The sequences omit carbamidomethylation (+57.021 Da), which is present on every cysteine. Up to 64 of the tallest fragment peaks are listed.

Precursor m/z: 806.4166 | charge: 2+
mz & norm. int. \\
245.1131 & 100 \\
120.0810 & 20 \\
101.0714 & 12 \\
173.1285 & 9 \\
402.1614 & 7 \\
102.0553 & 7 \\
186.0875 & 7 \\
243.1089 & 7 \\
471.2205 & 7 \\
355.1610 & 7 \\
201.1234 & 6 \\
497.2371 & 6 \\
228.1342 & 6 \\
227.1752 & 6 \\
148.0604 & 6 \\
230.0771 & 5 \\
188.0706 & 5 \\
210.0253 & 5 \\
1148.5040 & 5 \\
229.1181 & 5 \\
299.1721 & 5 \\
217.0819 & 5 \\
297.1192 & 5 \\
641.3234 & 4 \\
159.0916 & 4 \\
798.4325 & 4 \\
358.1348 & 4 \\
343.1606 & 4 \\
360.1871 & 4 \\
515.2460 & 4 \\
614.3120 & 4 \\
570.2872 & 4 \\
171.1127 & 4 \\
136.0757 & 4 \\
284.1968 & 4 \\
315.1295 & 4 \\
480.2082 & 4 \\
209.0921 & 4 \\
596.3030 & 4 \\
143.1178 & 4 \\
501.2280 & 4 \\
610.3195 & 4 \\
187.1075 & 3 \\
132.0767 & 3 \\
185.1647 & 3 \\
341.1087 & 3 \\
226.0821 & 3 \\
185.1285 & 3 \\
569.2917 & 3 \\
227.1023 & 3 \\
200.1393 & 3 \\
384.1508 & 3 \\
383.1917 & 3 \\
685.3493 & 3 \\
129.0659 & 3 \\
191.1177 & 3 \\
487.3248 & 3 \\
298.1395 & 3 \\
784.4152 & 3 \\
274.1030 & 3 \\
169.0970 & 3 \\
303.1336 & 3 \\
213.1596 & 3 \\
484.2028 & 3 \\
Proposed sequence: VSEGQILAVLDNQPE
Certainty: probable
Mods: none | Elemental formula: C69H114N18O26 | Error: +2.2 ppm | Measured neutral mass: 1610.819 Da | Cleavage: one end was not made by the enzyme | Residues whose order the peaks leave open: V1-S2, E3-Q5, L7-A8, V9-Q13
Fragment annotation: Imm-Q 101.0714, Imm-E 102.0553, y1 148.0604, b2-18 169.0970, b2 187.1075, y2-18 227.1023, y2 245.1131, int. SEG 274.1030, int. LAV 284.1968, int. EGQ-18 297.1192, b3-18 298.1395, int. GQI 299.1721, int. EGQ 315.1295, int. LDN 343.1606, b4-18 355.1610, int. DNQ 358.1348, int. SEGQ 402.1614, int. LDNQ 471.2205, b5-17 484.2028, b5 501.2280, b6-18 596.3030, b6 614.3120, b8 798.4325

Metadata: Source organism: Synechococcus elongatus PCC 7942 = FACHB-805. Proteins were cut into peptides with trypsin. The experiment used Q Exactive as its mass spectrometer.